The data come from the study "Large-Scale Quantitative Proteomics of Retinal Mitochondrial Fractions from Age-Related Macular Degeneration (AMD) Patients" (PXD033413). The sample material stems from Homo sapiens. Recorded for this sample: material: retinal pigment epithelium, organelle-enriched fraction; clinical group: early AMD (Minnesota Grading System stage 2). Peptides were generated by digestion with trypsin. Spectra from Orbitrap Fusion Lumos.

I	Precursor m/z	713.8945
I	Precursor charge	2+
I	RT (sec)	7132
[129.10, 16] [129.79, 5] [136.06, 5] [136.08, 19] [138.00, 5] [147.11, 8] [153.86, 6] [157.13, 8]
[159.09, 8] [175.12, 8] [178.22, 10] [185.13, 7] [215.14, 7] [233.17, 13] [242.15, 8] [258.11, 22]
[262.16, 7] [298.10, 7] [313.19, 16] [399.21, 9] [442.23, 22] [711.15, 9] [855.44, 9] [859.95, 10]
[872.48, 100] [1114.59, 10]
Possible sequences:
  AIQEIPPGIFWR 90%
Modified residues: none; Calculated monoisotopic mass: 1425.7769 Da; Precursor mass error: -1.7 ppm; Explained intensity: 62%; Cleavages seen: 5 of 11; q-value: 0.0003; From protein: Teneurin-3 (TENM3, Q9P273); Protein positions: 394-405; Protein's organism: Homo sapiens; Measured neutral mass: 1425.774 Da
Explained peaks: a2 at 157.13, imm W at 159.09, y1 at 175.12, b2 at 185.13, int IQ at 242.15, int QE at 258.11, b3 at 313.19, b4 at 442.23, y7-NH3 at 855.44, y7 at 872.48, y9 at 1114.59